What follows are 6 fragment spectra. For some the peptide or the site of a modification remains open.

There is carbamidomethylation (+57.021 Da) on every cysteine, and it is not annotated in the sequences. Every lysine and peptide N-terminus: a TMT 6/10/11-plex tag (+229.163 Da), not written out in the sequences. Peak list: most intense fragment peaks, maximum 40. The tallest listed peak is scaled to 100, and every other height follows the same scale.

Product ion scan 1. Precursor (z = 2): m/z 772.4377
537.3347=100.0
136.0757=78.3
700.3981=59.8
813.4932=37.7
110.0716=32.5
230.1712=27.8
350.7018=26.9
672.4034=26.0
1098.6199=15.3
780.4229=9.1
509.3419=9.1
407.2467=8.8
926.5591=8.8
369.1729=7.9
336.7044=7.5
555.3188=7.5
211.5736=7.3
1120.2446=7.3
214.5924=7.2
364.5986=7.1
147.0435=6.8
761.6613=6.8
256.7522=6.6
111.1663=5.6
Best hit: IGHYILGDTLGVG
Estimated probability: 0.80
Marked peaks: 110.07: imm. H, 136.08: imm. Y, 230.17: cleaved tag, 509.34: a3, 537.33: b3, 672.40: a4, 700.40: b4, 813.49: b5, 926.56: b6, 1098.62: b8

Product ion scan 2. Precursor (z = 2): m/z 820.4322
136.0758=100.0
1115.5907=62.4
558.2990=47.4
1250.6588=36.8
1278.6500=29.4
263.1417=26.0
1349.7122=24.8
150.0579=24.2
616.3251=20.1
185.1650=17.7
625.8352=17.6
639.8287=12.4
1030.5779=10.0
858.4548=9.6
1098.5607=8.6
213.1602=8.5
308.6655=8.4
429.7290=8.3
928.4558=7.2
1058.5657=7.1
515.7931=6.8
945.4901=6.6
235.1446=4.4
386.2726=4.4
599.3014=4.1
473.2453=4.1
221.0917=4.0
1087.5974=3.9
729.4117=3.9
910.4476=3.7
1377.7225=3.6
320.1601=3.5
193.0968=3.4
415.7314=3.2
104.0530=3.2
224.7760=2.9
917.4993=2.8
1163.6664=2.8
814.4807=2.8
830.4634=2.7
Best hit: RDDLESLGYVLM
Estimated probability: 0.99
PTMs: only the fixed ones
Marked peaks: 104.05: imm. M, 136.08: imm. Y, 150.06: y1, 185.17: int(VL-CO), 193.10: int(GY-CO), 213.16: int(VL), 221.09: int(GY), 263.14: y2, 320.16: int(GYV), 386.27: b1, 473.25: b6²⁺, 558.30: b8²⁺, 599.30: b3-NH3, 616.33: b3, 639.83: b9²⁺, 729.41: b4, 858.45: b5, 928.46: b6-NH3, 945.49: b6, 1030.58: a7, 1058.57: b7, 1087.60: a8, 1098.56: b8-NH3, 1115.59: b8, 1250.66: a9, 1278.65: b9, 1377.72: b10

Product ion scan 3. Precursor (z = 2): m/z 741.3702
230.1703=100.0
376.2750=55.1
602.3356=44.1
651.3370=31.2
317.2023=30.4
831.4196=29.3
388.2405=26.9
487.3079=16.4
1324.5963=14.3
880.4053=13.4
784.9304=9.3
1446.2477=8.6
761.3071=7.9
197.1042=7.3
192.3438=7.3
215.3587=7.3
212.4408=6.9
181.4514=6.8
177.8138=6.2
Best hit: SAVDNDCDK
Estimated probability: 0.99
PTMs: only the fixed ones
Marked peaks: 230.17: cleaved tag, 317.20: b1, 376.28: y1, 388.24: b2, 487.31: b3, 602.34: b4, 651.34: y3, 880.41: y5

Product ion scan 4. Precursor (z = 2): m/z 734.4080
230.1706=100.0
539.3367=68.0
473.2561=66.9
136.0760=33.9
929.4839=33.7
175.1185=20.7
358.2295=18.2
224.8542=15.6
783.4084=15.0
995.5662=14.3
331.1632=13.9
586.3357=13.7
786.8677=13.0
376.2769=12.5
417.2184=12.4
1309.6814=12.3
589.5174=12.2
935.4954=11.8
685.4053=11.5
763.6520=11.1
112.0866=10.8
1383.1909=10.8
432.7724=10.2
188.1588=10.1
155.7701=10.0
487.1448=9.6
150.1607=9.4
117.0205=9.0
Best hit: QDLVEDYK
Estimated probability: 0.99
PTMs: only the fixed ones
Marked peaks: 136.08: imm. Y, 230.17: cleaved tag, 358.23: b1, 376.28: y1, 473.26: b2, 539.34: y2, 586.34: b3, 685.41: b4, 783.41: y4, 929.48: b6, 995.57: y6

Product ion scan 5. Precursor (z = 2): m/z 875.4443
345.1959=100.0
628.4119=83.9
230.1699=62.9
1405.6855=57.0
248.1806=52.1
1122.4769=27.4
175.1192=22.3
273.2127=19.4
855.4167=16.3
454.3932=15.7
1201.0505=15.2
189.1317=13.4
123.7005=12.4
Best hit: N[Deamidated]GTCCIADLGLAVR
Estimated probability: 0.90
PTMs: deamidation on N1
Marked peaks: 175.12: y1, 230.17: cleaved tag, 345.20: b1, 628.41: y6, 1122.48: b8, 1405.69: b11

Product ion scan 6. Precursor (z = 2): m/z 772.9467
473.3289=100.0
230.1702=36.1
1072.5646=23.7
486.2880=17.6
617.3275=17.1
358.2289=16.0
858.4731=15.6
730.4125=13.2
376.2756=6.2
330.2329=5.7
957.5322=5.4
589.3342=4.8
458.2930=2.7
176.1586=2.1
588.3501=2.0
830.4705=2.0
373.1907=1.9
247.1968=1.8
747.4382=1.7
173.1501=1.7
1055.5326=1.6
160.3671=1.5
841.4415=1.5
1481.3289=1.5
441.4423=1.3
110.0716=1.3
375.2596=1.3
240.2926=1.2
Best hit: QQMLQVDPK
Estimated probability: 0.99
PTMs: only the fixed ones
Marked peaks: 230.17: cleaved tag, 330.23: a1, 358.23: b1, 373.19: int(QML), 376.28: y1, 458.29: a2, 473.33: y2, 486.29: b2, 588.35: y3, 589.33: a3, 617.33: b3, 730.41: b4, 830.47: a5, 841.44: b5-NH3, 858.47: b5, 957.53: b6, 1055.53: b7-NH3, 1072.56: b7

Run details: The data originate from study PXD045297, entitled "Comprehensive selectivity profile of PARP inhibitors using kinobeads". Sample: Homo sapiens. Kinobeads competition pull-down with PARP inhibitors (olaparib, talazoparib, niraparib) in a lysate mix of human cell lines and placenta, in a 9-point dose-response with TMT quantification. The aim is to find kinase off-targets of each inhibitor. The peptides result from digestion with trypsin.